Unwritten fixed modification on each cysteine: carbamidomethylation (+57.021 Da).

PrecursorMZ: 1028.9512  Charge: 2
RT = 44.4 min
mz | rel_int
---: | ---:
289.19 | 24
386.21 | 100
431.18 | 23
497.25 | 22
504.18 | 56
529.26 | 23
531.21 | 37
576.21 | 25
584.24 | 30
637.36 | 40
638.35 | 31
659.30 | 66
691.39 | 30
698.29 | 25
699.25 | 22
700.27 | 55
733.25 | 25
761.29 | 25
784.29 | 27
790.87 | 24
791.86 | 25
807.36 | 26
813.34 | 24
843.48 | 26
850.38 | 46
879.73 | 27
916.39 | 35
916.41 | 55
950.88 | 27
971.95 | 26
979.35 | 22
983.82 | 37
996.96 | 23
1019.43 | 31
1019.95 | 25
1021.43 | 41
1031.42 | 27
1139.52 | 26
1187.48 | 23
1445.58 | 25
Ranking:
1) PEMPEDMEQEEVNIPNR - 60%
Fragment annotation: {"850.38": "y14^2+", "584.24": "b5", "699.25": "b6 +D", "1019.95": "precursor-H2O^2+"}

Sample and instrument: Taxon: Homo sapiens. Recorded for this sample: material: esophagogastric junction tissue. The protease used was trypsin. Instrument | autoflex.